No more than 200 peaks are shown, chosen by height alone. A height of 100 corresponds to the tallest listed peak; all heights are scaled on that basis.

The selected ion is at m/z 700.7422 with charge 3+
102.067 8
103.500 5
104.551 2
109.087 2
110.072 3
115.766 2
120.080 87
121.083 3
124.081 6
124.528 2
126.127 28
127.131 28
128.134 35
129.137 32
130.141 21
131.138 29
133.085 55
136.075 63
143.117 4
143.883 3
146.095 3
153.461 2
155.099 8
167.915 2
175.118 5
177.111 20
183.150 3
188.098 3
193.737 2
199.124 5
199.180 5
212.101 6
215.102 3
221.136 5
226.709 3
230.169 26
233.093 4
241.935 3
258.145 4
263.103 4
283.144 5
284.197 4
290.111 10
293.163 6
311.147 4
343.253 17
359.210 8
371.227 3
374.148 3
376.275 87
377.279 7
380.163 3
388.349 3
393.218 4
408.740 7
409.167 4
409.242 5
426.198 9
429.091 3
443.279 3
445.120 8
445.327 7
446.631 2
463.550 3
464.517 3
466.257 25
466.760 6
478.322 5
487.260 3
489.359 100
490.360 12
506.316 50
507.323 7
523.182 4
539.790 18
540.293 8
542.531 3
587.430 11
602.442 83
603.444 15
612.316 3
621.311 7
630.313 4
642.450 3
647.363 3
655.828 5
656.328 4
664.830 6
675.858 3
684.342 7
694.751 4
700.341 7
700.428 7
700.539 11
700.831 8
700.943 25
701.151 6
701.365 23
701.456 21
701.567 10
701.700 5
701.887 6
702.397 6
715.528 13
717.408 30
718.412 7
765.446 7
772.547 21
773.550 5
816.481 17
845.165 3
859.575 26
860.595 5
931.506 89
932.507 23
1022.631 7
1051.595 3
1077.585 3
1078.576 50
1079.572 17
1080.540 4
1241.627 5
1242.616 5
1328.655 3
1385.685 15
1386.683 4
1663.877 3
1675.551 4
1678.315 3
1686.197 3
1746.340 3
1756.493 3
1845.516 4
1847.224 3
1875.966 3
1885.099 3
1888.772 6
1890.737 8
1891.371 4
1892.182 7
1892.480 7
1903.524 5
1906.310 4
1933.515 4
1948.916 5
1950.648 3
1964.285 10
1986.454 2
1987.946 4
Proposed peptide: [TMT6plex]-LYPNVDFYSGIILK[TMT6plex]
Confidence: probable, 90%
Calculated monoisotopic mass: 2099.2073 Da | Share of listed intensity explained: 63% | Bond coverage: 12 of 13 | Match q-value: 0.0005 | Precursor neutral mass: 2099.205 Da
Assigned peaks: [(120.08, "Imm-F"), (121.08, "Imm-F isotope"), (126.13, "reporter"), (127.13, "reporter"), (128.13, "reporter"), (129.14, "reporter"), (130.14, "reporter"), (131.14, "reporter"), (136.08, "Imm-Y"), (212.10, "internal PN"), (215.10, "internal VD"), (230.17, "cleaved tag"), (258.15, "internal SGI"), (263.10, "internal DF"), (284.20, "internal GII"), (343.25, "b1+"), (371.23, "internal SGII"), (376.28, "y1+"), (377.28, "y1+ isotope"), (426.20, "internal PNVD"), (478.32, "a2+"), (489.36, "y2+"), (490.36, "y2+ isotope"), (506.32, "b2+"), (507.32, "b2+ isotope"), (602.44, "y3+"), (603.44, "y3+ isotope"), (715.53, "y4+"), (717.41, "b4+"), (718.41, "b4+ isotope"), (772.55, "y5+"), (773.55, "y5+ isotope"), (816.48, "b5+"), (859.58, "y6+"), (931.51, "b6+"), (932.51, "b6+ isotope"), (1022.63, "y7+"), (1078.58, "b7+"), (1079.57, "b7+ isotope"), (1241.63, "b8+"), (1328.66, "b9+"), (1385.69, "b10+"), (1386.68, "b10+ isotope")]

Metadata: The sample was digested using trypsin. Fragmentation: HCD.